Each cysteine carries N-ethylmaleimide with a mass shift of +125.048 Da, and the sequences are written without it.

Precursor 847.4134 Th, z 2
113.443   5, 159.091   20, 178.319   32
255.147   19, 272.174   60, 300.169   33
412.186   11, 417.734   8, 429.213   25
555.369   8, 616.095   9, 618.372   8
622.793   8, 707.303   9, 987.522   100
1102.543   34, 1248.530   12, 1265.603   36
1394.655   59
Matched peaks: 987.522 [y(9)], 1102.543 [y(10)], 1265.603 [y(11)], 1394.655 [y(12)], 300.169 [b(2)], 429.213 [b(3)], 707.303 [b(5)], 1248.530 [b(11)], 272.174 [a(2)], 159.091 [Imm-W]
Proposed peptides:
1. WLEYDPSNATAWIK 0.90
PTMs: none | Calculated mass: 1692.8148 Da | Intensity explained: 78% | Backbone bonds with an ion: 5 of 13 | Precursor neutral mass: 1692.812 Da | Order not shown by the fragments: W1-L2, P6-A11, W12-K14

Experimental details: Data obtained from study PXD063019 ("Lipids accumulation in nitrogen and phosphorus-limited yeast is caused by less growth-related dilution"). Species in the dataset: Yarrowia lipolytica and Rhodotorula toruloides. The sample: strain: IFO0880; material: cells; method: label-free data-dependent acquisition, Orbitrap Fusion Lumos. Digestion was done with trypsin. Method used for fragmentation: HCD.